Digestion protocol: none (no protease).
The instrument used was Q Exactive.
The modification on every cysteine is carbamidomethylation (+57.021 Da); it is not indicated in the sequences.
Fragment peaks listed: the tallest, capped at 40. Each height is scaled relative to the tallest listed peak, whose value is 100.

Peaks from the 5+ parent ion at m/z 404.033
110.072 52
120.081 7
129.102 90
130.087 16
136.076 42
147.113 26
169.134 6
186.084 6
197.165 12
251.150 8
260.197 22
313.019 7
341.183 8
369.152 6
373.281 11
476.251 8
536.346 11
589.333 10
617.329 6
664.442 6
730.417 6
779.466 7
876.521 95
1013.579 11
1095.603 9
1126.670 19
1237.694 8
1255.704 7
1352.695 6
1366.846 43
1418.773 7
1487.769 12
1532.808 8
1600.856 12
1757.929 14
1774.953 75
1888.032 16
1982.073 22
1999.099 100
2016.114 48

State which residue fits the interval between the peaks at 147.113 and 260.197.
For a gap of 113.084, the match is leucine or isoleucine (L/I), with residue mass 113.084.

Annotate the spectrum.
147.113: y_1 +K, 260.197: y_2 +L, 373.281: y_3 +I, 536.346: y_4 +Y, 664.442: y_5 +K, 779.466: y_6 +D, 876.521: y_7 +P, 1013.579: y_8 +H, 1126.670: y_9 +L, 1255.704: y_10 +E, 1418.773: y_11 +Y, 1532.808: y_12 +N, 1774.953: y_15 +GGK, 1888.032: y_16 +L, 1352.695: b_12, 129.102: y_1-H2O, 130.087: y_1-NH3, 1237.694: y_10-H2O, 1757.929: y_15-NH3, 251.150: internal LH, 341.183: internal PDK, 617.329: internal PDKYI, 730.417: internal PDKYIL, 110.072: imm(H), 136.076: imm(Y)

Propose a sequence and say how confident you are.
1. KLGGKNYELHPDKYILK | almost certain

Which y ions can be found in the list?
y1, y2, y3, y4, y5, y6, y7, y8, y9, y10, y11, y12, y15 and y16.

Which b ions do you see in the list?
b12.